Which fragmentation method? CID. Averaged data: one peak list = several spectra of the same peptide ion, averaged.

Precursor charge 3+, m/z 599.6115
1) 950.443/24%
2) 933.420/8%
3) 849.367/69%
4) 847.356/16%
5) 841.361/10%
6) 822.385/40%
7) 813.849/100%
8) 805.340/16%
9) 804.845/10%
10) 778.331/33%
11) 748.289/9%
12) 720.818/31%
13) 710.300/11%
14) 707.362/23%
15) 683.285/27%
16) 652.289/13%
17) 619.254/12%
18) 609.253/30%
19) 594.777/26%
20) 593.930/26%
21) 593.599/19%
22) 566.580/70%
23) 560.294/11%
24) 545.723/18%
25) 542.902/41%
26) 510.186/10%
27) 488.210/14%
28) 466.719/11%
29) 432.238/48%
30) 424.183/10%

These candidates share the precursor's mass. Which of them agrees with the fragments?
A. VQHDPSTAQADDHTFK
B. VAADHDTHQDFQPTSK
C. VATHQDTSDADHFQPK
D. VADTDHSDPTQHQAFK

Option B.

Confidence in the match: 99%
Fragment matches:
m/z 432.24: y4+
m/z 560.29: y5+
m/z 707.36: y6+
m/z 822.39: y7+
m/z 950.44: y8+
m/z 594.78: y10++
m/z 652.29: y11++
m/z 720.82: y12++
m/z 778.33: y13++
m/z 813.85: y14++
m/z 542.90: y14+++
m/z 849.37: y15++
m/z 566.58: y15+++
m/z 609.25: b6+
m/z 710.30: b7+
m/z 847.36: b8+
m/z 424.18: b8++
m/z 488.21: b9++
m/z 545.72: b10++
m/z 619.25: b11++
m/z 683.29: b12++
m/z 933.42: y8-NH3+
m/z 466.72: y8-H2O++
m/z 804.85: y14-H2O++
m/z 805.34: y14-NH3++
m/z 593.60: p-H2O+++
m/z 593.93: p-NH3+++